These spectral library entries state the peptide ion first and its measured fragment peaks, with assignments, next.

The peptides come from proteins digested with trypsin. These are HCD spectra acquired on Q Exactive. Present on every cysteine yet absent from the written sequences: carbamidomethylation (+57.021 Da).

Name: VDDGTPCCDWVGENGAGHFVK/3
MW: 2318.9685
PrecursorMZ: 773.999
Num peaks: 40
169.097 14
173.129 15
187.108 21 a2
215.103 28 b2
228.098 11
230.096 15 PC-CO internal
231.061 11 DD internal
256.093 14 DGT-H2O internal
258.091 32 PC internal
274.104 14 DGT internal
288.083 11 DDG internal
330.130 16 b3
353.110 11
371.120 33
389.130 14 DDGT internal
393.250 14 y3
418.122 15 PCC internal
436.096 9 CCD internal
470.188 17 b5-H2O
488.199 11 b5
530.309 9 y4
533.149 54 PCCD internal
587.331 16 y5
691.233 16
715.388 17 y7
719.227 19 PCCDW internal
770.322 9
818.297 15 PCCDWV internal
829.432 23 y8
869.388 15
908.388 11 y16-NH3^2
916.896 54 y16^2
917.398 69 y16^2 iso1
998.476 11 y10-NH3
1015.496 100 y10
1114.565 29 y11
1300.646 19 y12
1415.671 9 y13
1416.672 10 y13 iso1
1575.702 13 y14
How sure: confident

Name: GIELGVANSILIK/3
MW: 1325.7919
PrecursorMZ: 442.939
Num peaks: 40
102.055 9 imm E
110.072 9
120.081 10
129.102 39 y1-H2O
130.086 17 y1-NH3
136.076 7
143.118 100 a2
147.113 34 y1
157.097 6 GV internal
171.113 32 b2
173.129 8 SI-CO internal
186.087 4 AN internal
197.128 10
199.181 9 IL-CO internal
201.123 8 SI internal
202.082 3 NS internal
215.139 22 IE-CO internal
225.123 10 IE-H2O internal
227.175 6 IL internal
228.135 4 GVA internal
243.134 7 IE internal
260.197 15 y2
273.119 4 ANS internal
300.155 11 b3
314.207 7 SIL internal
315.166 8 NSI internal
341.182 4
353.218 9
357.177 5
368.193 4
373.281 16 y3
381.213 4
428.249 6 NSIL internal
470.262 5 b5
486.364 5 y4
573.396 8 y5
687.440 11 y6
741.450 4 y7-NH3
758.476 12 y7
914.566 6 y9
How sure: confident